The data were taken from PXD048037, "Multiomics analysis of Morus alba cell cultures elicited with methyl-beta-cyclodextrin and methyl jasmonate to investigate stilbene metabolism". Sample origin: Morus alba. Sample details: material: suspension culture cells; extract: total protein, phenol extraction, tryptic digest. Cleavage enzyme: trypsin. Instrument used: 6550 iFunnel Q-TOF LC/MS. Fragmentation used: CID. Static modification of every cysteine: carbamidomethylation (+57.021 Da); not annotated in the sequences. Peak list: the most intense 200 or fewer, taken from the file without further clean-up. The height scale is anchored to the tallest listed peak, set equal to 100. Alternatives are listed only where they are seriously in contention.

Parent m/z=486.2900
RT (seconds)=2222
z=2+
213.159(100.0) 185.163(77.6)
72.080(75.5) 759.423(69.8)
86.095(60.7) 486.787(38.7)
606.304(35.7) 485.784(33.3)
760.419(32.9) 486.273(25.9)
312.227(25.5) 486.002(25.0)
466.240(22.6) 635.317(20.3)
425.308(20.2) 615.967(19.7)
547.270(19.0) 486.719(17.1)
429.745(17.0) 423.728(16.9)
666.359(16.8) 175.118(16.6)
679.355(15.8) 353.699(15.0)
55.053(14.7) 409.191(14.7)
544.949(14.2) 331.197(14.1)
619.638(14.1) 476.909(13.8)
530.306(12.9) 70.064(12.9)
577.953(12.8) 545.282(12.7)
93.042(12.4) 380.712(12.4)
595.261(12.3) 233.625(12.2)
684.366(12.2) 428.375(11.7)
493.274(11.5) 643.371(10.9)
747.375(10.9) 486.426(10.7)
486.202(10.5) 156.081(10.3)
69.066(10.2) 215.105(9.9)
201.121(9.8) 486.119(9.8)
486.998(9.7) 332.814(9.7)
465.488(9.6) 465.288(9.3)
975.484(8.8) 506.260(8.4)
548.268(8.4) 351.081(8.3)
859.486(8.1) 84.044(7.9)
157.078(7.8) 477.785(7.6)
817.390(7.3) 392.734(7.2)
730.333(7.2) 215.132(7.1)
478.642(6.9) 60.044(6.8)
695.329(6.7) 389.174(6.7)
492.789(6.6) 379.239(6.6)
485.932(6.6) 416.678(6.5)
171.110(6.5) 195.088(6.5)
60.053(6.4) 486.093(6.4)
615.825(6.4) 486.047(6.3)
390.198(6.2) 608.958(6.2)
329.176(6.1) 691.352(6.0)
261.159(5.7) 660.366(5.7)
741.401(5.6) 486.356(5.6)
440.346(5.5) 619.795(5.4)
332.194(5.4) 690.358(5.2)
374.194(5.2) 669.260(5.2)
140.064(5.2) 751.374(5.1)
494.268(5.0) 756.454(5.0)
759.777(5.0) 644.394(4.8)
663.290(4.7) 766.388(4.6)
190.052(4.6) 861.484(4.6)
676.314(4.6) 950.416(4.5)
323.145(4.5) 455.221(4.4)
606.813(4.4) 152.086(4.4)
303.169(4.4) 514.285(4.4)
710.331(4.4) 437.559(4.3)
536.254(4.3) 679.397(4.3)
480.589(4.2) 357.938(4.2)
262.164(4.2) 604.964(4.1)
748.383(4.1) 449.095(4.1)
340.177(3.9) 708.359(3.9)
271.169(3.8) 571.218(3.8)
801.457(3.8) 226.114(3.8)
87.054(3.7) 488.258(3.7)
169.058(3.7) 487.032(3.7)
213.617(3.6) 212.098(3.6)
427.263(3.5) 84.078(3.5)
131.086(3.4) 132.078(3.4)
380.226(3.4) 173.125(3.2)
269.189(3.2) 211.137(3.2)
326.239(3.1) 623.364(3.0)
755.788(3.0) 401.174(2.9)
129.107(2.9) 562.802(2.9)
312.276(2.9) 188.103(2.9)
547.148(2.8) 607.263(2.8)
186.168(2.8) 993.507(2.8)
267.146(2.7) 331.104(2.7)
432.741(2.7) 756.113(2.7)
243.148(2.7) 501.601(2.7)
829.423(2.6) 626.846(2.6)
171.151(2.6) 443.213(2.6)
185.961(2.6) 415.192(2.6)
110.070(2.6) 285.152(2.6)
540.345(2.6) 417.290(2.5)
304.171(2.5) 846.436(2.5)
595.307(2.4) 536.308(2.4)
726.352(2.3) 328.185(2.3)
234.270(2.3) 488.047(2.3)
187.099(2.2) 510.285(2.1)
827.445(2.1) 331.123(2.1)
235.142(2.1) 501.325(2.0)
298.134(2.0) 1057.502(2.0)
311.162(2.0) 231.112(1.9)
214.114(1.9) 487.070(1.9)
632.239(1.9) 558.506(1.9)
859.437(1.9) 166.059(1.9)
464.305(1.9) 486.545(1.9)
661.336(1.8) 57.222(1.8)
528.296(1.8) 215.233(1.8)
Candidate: LVVLSEPSK 0.85
Monoisotopic mass: 970.5699 Da | Precursor error: -4.6 ppm | Cleavages seen: 5 of 8 | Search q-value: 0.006 | Neutral mass: 970.565 Da | Order not fixed by the main ion series: S5-E6, P7-K9
Assignments:
331.197: y3
547.270: y5
759.423: y7
429.745: y8^2
213.159: b2
312.227: b3
425.308: b4
443.213: y4-NH3
741.401: y7-H2O
623.364: b6-H2O
185.163: a2
477.785: precursor-NH3^2
60.044: imm. S
70.064: imm. P
72.080: imm. V
84.044: imm. E-H2O
86.095: imm. L/I
186.168: a2 isotope
548.268: y5 isotope
760.419: y7 isotope